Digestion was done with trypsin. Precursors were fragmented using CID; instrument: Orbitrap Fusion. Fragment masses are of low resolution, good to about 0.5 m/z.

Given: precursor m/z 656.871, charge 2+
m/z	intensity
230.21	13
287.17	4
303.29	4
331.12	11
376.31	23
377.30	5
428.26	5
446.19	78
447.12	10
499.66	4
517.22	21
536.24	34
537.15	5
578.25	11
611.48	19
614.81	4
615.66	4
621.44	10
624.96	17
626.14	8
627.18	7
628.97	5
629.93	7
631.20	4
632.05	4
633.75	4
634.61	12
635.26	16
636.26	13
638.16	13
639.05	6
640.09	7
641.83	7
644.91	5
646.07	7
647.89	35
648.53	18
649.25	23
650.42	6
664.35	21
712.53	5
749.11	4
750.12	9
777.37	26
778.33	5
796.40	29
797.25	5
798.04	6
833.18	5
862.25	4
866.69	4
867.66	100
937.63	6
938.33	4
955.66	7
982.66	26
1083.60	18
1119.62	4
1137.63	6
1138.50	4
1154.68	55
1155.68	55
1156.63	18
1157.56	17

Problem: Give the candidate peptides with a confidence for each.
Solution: (tmt)-TDAFIC(cam)K(tmt)
Reliability: 0.99

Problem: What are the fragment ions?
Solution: y1 376.31, y2 536.24, y3 649.25, y4 796.40, y5 867.66, y6 982.66, b1 331.12, b2 446.19, b3 517.22, b4 664.35, b5 777.37, b2-H2O 428.26, a1 303.29, precursor-H2O++ 647.89, y1 iso1 377.30, b2 iso1 447.12, y2 iso1 537.15, y3 iso1 650.42, b5 iso1 778.33, y4 iso1 797.25

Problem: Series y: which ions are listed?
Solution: y1, y2, y3, y4, y5 and y6.